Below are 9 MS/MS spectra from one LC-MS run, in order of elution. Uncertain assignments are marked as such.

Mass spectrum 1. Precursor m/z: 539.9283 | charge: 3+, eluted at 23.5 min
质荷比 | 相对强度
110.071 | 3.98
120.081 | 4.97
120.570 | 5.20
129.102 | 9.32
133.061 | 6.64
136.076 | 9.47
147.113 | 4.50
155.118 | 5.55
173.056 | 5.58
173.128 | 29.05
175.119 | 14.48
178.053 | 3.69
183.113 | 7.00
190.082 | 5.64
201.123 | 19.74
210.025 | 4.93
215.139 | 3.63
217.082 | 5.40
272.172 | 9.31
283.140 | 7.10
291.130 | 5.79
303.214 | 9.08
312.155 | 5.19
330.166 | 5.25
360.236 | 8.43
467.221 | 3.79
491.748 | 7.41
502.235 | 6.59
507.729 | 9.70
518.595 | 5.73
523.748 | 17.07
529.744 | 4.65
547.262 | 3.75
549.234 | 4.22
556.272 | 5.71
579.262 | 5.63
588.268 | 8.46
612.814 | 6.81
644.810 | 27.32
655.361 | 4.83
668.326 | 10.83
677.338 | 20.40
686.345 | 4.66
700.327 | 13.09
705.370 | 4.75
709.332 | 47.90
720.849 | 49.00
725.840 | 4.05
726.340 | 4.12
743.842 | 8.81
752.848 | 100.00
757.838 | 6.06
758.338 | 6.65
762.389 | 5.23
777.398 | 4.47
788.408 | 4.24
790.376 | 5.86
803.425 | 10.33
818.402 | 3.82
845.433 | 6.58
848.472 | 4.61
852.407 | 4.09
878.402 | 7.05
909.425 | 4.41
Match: LSELEH(cam)M(ox)C(cam)LEKR (tentative, 50%); LSELEHM(ox)C(cam)LEK(cam)R (speculative, 20%); LSELEHM(ox)C(cam)LE(cam)KR (speculative, 5%)
Peak identities (best match):
| m/z | ion |
|---|---|
| 110.07 | immonium H |
| 173.13 | a(2) |
| 175.12 | y(1) |
| 183.11 | b(2)-18 |
| 201.12 | b(2) |
| 217.08 | SE internal |
| 303.21 | y(2) |
| 312.16 | b(3)-18 |
| 330.17 | b(3) |
| 491.75 | y(7)-64(2+) |
| 502.24 | y(11)(3+) |
| 518.60 | precursor-64(3+) |
| 523.75 | y(7)(2+) |
| 556.27 | y(8)-64(2+) |
| 579.26 | y(8)-18(2+) |
| 588.27 | y(8)(2+) |
| 612.81 | y(9)-64(2+) |
| 644.81 | y(9)(2+) |
| 677.34 | y(10)-64(2+) |
| 700.33 | y(10)-18(2+) |
| 705.37 | y(5) |
| 709.33 | y(10)(2+) |
| 720.85 | y(11)-64(2+) |
| 743.84 | y(11)-18(2+) |
| 752.85 | y(11)(2+) |
| 788.41 | y(6)-64 |
| 852.41 | y(6) |

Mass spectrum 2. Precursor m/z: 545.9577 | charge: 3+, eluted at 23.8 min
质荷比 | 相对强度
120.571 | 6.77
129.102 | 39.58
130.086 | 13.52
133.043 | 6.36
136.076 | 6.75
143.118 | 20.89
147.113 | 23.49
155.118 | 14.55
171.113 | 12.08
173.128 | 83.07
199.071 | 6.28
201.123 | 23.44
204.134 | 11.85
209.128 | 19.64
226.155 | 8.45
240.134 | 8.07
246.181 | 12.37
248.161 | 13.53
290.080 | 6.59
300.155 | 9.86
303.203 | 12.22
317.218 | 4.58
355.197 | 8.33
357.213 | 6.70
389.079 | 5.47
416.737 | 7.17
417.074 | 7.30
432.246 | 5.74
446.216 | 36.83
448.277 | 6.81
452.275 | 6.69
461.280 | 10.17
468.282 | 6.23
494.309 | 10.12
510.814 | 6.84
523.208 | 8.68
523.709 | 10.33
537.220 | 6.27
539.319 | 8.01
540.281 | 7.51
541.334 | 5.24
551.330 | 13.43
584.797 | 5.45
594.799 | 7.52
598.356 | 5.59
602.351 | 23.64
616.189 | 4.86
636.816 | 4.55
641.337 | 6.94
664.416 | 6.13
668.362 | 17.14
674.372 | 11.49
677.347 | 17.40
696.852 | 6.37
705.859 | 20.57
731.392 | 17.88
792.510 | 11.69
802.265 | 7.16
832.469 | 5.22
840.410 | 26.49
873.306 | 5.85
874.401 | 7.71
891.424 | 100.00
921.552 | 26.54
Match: (+26)-AKEIAEKYNDTVTK (good, 85%)
Modifications: an acetaldehyde adduct on the N-terminus | Species: Caenorhabditis elegans
Peak identities:
| m/z | ion |
|---|---|
| 129.10 | y(1)-18 |
| 130.09 | y(1)-17 |
| 136.08 | immonium Y |
| 147.11 | y(1) |
| 209.13 | b(2)-17 |
| 226.16 | b(2) |
| 248.16 | y(2) |
| 355.20 | b(3) |
| 448.28 | y(4) |
| 468.28 | b(4) |
| 539.32 | b(5) |
| 540.28 | precursor-17(3+) |
| 584.80 | y(10)(2+) |
| 594.80 | b(10)(2+) |
| 641.34 | y(11)(2+) |
| 668.36 | b(6) |
| 677.35 | y(6) |
| 696.85 | y(12)-18(2+) |
| 705.86 | y(12)(2+) |
| 840.41 | y(7) |

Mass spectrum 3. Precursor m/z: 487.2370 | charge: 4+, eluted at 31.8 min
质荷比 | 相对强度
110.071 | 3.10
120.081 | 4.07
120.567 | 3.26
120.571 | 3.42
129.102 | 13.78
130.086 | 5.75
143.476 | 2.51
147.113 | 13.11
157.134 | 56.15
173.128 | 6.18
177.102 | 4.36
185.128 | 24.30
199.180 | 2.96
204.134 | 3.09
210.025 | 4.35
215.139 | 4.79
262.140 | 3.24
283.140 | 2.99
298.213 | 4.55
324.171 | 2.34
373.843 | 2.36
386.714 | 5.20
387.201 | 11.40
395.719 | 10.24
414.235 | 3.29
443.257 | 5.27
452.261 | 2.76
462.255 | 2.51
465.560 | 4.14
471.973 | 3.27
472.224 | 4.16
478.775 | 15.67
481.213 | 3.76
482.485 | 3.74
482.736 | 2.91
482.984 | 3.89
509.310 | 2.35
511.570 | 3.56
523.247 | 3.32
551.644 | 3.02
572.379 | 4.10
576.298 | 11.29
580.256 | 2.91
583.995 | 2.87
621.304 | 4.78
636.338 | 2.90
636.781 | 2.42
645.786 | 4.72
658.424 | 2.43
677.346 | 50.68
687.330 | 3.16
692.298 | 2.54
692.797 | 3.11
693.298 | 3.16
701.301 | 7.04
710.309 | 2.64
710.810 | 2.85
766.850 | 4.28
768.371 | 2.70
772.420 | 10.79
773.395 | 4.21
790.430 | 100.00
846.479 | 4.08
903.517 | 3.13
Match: QTAIIENNPSHLEQAEK + an aluminium ion in place of three protons (+23.958 Da) (site open) (tentative, 40%)
Peak identities:
| m/z | ion |
|---|---|
| 110.07 | immonium H |
| 129.10 | y(1)-18 |
| 130.09 | y(1)-17 |
| 147.11 | y(1) |
| 283.14 | b(3)-18 |
| 414.24 | b(4) |
| 482.74 | precursor-18(4+) |
| 482.98 | precursor-17(4+) |
| 509.31 | b(5)-18 |
| 511.57 | y(13)(3+) |
| 701.30 | y(12)-18(2+) |
| 710.31 | y(12)(2+) |
| 710.81 | y(12)(2+) 13C |
| 766.85 | y(13)(2+) |

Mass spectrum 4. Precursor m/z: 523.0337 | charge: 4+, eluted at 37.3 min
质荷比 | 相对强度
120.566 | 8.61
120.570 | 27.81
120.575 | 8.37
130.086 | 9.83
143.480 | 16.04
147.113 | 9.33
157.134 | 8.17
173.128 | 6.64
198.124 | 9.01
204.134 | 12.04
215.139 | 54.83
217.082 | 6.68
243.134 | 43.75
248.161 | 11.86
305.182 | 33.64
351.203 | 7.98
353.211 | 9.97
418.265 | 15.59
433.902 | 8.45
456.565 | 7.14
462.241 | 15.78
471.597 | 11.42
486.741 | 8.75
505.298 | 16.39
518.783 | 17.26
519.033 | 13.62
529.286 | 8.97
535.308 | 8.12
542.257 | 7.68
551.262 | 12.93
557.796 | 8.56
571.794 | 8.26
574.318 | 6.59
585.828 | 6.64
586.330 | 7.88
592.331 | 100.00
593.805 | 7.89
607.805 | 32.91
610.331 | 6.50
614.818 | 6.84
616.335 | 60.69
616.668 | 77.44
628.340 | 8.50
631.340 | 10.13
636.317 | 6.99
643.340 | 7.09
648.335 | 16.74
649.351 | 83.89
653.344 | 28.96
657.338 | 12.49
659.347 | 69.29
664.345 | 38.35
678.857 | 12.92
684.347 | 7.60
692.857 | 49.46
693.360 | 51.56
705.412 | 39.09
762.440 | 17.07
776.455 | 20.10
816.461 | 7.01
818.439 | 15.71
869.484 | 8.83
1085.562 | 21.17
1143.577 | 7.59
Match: IESEGLRK(cam)EDVAIGSSITK (speculative, 30%); IESEGLRKED(cam)VAIGSSITK (speculative, 15%); IESEGLRKE(cam)DVAIGSSITK (speculative, 10%); IESE(cam)GLRKEDVAIGSSITK (speculative, 10%)
Peak identities (best match):
| m/z | ion |
|---|---|
| 130.09 | y(1)-17 |
| 147.11 | y(1) |
| 215.14 | a(2) |
| 217.08 | ES internal |
| 243.13 | b(2) |
| 248.16 | y(2) |
| 353.21 | y(7)(2+) |
| 462.24 | b(12)(3+) |
| 518.78 | precursor-17(4+) |
| 519.03 | precursor-17(4+) 13C |
| 535.31 | y(5) |
| 574.32 | y(6)-18 |
| 592.33 | y(6) |
| 607.81 | b(10)(2+) |
| 616.34 | y(17)(3+) |
| 616.67 | y(17)(3+) 13C |
| 648.34 | b(18)(3+) |
| 657.34 | b(11)(2+) |
| 659.35 | y(18)(3+) |
| 684.35 | b(12)-17(2+) |
| 692.86 | b(12)(2+) |
| 693.36 | b(12)(2+) 13C |
| 705.41 | y(7) |
| 776.46 | y(8) |

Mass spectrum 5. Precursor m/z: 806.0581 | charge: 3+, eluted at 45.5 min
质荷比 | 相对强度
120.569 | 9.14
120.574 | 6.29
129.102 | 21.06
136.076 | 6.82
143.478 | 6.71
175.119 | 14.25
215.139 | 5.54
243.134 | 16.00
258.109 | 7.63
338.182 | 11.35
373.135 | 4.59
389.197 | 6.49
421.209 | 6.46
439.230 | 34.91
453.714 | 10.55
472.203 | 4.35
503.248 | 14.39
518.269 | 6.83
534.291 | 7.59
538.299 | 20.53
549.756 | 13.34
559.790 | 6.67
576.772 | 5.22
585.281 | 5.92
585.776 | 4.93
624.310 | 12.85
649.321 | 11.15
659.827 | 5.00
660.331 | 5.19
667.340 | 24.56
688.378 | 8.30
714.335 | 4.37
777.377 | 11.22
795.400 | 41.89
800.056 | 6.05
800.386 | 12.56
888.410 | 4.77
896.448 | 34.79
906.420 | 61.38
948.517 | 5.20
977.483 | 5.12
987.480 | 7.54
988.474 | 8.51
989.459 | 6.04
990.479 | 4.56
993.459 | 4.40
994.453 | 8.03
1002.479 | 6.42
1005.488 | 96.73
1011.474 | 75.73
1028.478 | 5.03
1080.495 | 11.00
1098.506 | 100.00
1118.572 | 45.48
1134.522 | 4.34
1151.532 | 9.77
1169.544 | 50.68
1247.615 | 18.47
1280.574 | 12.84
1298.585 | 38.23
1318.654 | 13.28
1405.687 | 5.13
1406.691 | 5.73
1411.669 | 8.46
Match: KYELDQEVIEASN(deam)TQEVTYR (firm, 99%)
Modifications: deamidation on N13 | Elemental formula: C104H162N26O40 | Species: Caenorhabditis elegans
Peak identities:
| m/z | ion |
|---|---|
| 136.08 | immonium Y |
| 175.12 | y(1) |
| 215.14 | EL-28 internal |
| 243.13 | EL internal |
| 258.11 | QE internal |
| 338.18 | y(2) |
| 373.14 | DQE internal |
| 389.20 | b(6)(2+) |
| 421.21 | b(3) |
| 439.23 | y(3) |
| 453.71 | b(7)(2+) |
| 472.20 | DQEV internal |
| 503.25 | b(8)(2+) |
| 534.29 | b(4) |
| 538.30 | y(4) |
| 549.76 | y(9)(2+) |
| 559.79 | b(9)(2+) |
| 624.31 | b(10)(2+) |
| 649.32 | b(5) |
| 659.83 | b(11)(2+) |
| 660.33 | b(11)(2+) 13C |
| 667.34 | y(5) |
| 777.38 | b(6) |
| 795.40 | y(6) |
| 800.06 | precursor-18(3+) |
| 800.39 | precursor-17(3+) |
| 888.41 | b(7)-18 |
| 896.45 | y(7) |
| 906.42 | b(7) |
| 987.48 | b(8)-18 |
| 989.46 | b(17)(2+) |
| 993.46 | y(8)-18 |
| 994.45 | y(8)-17 |
| 1005.49 | b(8) |
| 1011.47 | y(8) |
| 1080.50 | y(9)-18 |
| 1098.51 | y(9) |
| 1118.57 | b(9) |
| 1151.53 | y(10)-18 |
| 1169.54 | y(10) |
| 1247.62 | b(10) |
| 1280.57 | y(11)-18 |
| 1298.59 | y(11) |
| 1318.65 | b(11) |
| 1405.69 | b(12) |
| 1406.69 | b(12) 13C |
| 1411.67 | y(12) |

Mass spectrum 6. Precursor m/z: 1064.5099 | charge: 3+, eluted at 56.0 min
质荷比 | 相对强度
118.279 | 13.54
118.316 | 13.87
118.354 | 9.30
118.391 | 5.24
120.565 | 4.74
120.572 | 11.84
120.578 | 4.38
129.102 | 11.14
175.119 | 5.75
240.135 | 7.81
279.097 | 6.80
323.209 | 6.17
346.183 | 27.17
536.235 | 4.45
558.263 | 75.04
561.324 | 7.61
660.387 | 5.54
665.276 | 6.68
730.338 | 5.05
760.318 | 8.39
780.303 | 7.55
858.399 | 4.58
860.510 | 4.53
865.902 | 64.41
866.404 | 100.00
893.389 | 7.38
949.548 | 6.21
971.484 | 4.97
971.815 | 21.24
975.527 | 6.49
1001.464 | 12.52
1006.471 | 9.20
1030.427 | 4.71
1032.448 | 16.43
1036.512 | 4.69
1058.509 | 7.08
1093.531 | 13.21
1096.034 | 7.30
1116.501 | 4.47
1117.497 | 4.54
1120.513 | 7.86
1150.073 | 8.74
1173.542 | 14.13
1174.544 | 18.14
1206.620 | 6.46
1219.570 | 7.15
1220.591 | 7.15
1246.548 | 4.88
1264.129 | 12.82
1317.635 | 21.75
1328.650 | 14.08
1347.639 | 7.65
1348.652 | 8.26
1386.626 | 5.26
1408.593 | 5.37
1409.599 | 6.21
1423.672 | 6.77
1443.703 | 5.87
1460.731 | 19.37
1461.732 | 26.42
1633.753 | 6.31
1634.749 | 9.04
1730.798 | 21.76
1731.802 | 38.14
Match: YDEKEDLLNVQ(deam)IPPKYEDQISDPDGNR (tentative, 40%)
Peak identities:
| m/z | ion |
|---|---|
| 175.12 | y(1) |
| 279.10 | b(2) |
| 323.21 | PPK internal |
| 346.18 | y(3) |
| 536.24 | b(4) |
| 558.26 | y(5) |
| 665.28 | b(5) |
| 730.34 | PPKYED internal |
| 760.32 | y(7) |
| 780.30 | b(6) |
| 865.90 | y(15)(2+) |
| 866.40 | y(15)(2+) 13C |
| 893.39 | b(7) |
| 971.82 | y(25)(3+) |
| 1001.46 | y(9) |
| 1006.47 | b(8) |
| 1036.51 | y(18)(2+) |
| 1058.51 | precursor-18(3+) |
| 1093.53 | y(19)(2+) |
| 1096.03 | b(18)(2+) |
| 1116.50 | y(10) |
| 1117.50 | y(10) 13C |
| 1120.51 | b(9) |
| 1150.07 | y(20)(2+) |
| 1206.62 | y(21)(2+) |
| 1219.57 | b(10) |
| 1264.13 | y(22)(2+) |
| 1317.64 | b(22)(2+) |
| 1328.65 | y(23)(2+) |
| 1348.65 | b(11) |
| 1408.59 | y(12) |
| 1409.60 | y(12) 13C |
| 1423.67 | b(24)(2+) |
| 1443.70 | b(12)-18 |
| 1461.73 | b(12) |
| 1633.75 | y(14) |
| 1634.75 | y(14) 13C |
| 1730.80 | y(15) |
| 1731.80 | y(15) 13C |

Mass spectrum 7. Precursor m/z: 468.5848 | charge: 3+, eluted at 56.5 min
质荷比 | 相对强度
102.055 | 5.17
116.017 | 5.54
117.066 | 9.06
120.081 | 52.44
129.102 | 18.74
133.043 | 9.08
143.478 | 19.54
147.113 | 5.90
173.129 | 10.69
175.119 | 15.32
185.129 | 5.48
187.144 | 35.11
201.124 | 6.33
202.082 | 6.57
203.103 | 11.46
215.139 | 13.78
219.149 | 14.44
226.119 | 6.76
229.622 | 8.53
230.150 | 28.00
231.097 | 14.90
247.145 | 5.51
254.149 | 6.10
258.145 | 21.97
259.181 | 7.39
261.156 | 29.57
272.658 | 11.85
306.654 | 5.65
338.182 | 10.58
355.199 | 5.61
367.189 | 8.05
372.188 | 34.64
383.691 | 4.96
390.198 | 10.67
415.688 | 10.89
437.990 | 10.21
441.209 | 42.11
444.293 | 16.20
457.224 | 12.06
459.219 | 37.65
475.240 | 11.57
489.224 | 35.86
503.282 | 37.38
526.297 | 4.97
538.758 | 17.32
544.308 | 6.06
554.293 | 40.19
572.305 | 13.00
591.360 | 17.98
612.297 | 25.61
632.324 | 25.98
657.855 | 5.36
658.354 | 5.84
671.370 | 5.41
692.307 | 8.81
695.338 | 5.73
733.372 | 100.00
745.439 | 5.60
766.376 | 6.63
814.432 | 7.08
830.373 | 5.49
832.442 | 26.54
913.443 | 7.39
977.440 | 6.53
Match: (cam)-SLNSIVTELENK (fair, 75%)
Peak identities:
| m/z | ion |
|---|---|
| 102.06 | immonium E |
| 117.07 | a(1) |
| 129.10 | y(1)-18 |
| 147.11 | y(1) |
| 173.13 | SI-28 internal |
| 201.12 | SI internal |
| 202.08 | NS internal |
| 203.10 | TE-28 internal |
| 230.15 | a(2) |
| 231.10 | TE internal |
| 258.15 | b(2) |
| 261.16 | y(2) |
| 367.19 | y(6)(2+) |
| 372.19 | b(3) |
| 390.20 | y(3) |
| 441.21 | b(4)-18 |
| 459.22 | b(4) |
| 503.28 | y(4) |
| 544.31 | a(5) |
| 554.29 | b(5)-18 |
| 572.31 | b(5) |
| 632.32 | y(5) |
| 671.37 | b(6) |
| 733.37 | y(6) |
| 814.43 | y(7)-18 |
| 832.44 | y(7) |

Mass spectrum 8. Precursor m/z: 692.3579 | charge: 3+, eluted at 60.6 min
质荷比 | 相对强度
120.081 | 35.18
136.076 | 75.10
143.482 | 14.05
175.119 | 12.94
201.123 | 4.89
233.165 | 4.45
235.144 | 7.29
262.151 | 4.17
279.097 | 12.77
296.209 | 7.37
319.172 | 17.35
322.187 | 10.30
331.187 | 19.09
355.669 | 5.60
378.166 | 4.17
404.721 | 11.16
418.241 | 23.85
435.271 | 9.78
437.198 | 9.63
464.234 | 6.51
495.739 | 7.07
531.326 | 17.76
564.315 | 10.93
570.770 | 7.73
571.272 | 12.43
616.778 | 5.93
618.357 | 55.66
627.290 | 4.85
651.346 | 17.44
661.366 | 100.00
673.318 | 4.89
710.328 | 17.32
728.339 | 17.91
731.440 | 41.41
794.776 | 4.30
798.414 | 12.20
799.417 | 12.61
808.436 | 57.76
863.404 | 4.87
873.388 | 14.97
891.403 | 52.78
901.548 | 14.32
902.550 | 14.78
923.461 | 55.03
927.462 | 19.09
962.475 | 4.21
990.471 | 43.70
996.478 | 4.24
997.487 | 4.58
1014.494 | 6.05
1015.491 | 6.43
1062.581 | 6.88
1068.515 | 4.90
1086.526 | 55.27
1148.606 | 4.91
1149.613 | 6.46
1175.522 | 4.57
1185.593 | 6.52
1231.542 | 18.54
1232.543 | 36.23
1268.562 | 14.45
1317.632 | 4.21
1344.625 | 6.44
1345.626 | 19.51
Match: (+26)-RIPEEFESC(cam)GLLSIVGSR (tentative, 60%)
Peak identities:
| m/z | ion |
|---|---|
| 120.08 | immonium F |
| 175.12 | y(1) |
| 262.15 | y(2) |
| 296.21 | b(2) |
| 319.17 | y(3) |
| 418.24 | y(4) |
| 464.23 | b(7)(2+) |
| 531.33 | y(5) |
| 618.36 | y(6) |
| 651.35 | b(5) |
| 731.44 | y(7) |
| 798.41 | b(6) |
| 799.42 | b(6) 13C |
| 901.55 | y(9) |
| 902.55 | y(9) 13C |
| 927.46 | b(7) |
| 996.48 | b(8)-18 |
| 997.49 | b(8)-18 13C |
| 1014.49 | b(8) |
| 1015.49 | b(8) 13C |
| 1148.61 | y(11) |
| 1149.61 | y(11) 13C |
| 1231.54 | b(10) |
| 1344.63 | b(11) |

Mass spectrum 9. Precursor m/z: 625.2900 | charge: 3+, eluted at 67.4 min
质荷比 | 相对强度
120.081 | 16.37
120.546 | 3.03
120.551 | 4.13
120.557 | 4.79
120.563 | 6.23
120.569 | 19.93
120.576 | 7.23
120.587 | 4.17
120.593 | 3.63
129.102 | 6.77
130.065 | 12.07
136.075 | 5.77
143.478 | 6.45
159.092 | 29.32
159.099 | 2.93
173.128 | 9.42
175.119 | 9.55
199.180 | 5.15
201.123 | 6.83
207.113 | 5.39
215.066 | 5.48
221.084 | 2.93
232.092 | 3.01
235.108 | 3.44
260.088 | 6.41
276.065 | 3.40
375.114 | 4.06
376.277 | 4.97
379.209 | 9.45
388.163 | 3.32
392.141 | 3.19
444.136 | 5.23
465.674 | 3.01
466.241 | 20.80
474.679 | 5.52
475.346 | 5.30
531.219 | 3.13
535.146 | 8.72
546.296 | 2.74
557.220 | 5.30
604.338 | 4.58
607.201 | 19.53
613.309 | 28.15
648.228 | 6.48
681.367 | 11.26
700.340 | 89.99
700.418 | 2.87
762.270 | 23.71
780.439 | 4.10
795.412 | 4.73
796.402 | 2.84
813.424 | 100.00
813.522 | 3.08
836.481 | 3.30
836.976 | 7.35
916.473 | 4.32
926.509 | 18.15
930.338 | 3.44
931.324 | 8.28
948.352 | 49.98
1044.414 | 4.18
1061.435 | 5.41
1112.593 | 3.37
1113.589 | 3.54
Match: (cam)-DSDC(cam)LNWLLSFSGFR (speculative, 35%); D(cam)SDC(cam)LNWLLSFSGFR (speculative, 35%)
Peak identities (best match):
| m/z | ion |
|---|---|
| 120.08 | immonium F |
| 159.09 | immonium W |
| 173.13 | LS-28 internal |
| 175.12 | y(1) |
| 201.12 | LS internal |
| 207.11 | SF-28 internal |
| 232.09 | a(2) |
| 235.11 | SF internal |
| 260.09 | b(2) |
| 276.07 | DC(cam) internal |
| 375.11 | b(3) |
| 379.21 | y(3) |
| 388.16 | C(cam)LN internal |
| 466.24 | y(4) |
| 535.15 | b(4) |
| 613.31 | y(5) |
| 648.23 | b(5) |
| 700.34 | y(6) |
| 762.27 | b(6) |
| 795.41 | y(7)-18 |
| 796.40 | y(7)-17 |
| 813.42 | y(7) |
| 926.51 | y(8) |
| 930.34 | b(7)-18 |
| 931.32 | b(7)-17 |
| 948.35 | b(7) |
| 1044.41 | b(8)-17 |
| 1061.44 | b(8) |
| 1112.59 | y(9) |
| 1113.59 | y(9) 13C |

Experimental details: Sample organism: Caenorhabditis elegans. The digestion used trypsin. Tandem mass spectra were obtained on Orbitrap Ascend.